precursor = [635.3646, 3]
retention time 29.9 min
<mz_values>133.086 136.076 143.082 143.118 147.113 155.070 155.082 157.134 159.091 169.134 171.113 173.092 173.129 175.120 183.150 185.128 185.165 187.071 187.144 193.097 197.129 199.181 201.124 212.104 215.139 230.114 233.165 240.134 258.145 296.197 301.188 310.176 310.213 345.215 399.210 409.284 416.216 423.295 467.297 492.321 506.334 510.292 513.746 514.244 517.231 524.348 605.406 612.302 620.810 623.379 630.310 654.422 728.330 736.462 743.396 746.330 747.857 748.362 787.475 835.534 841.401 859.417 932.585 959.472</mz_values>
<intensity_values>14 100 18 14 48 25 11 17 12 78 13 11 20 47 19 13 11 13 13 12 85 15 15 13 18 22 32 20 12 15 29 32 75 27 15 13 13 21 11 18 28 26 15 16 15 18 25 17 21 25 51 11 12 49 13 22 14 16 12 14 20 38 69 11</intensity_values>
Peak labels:
mz,ion
147.113,y1 +K
310.176,y2 +Y
510.292,y4 +TV
623.379,y5 +I
736.462,y6 +I
835.534,y7 +V
932.585,y8 +P
230.114,b2 +TQ
746.330,b7
859.417,b8 +I
212.104,b2-H2O
841.401,b8-H2O
310.213,int IPV
423.295,int IIPV
524.348,int PVIIT
136.076,Y immonium
Assignment: TQKEGDSIIPVIITVYK
Probability: 0.99
Competing matches: none
PTMs: none; Molecular formula: C87H146N20O27; Monoisotopic mass: 1903.0666 Da; Mass error: +2.8 ppm; Share of listed intensity explained: 38%; Backbone bonds with an ion: 10 of 16; Protein match: Large ribosomal subunit protein uL11 (rplK, A0A0K2G9T3); Protein's organism: Nitrospira moscoviensis

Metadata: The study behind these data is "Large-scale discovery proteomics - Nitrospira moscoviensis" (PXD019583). The biological material was derived from Nitrospira moscoviensis. Experimental condition: strain: M-1; genome: NZ_CP011801.1; material: cells; medium: NOB mineral salts medium with nitrite; setting: membrane bioreactor, steady state; extract: membrane protein fraction (DDM solubilised). Digestion protease: trypsin. Instrument used: Q Exactive.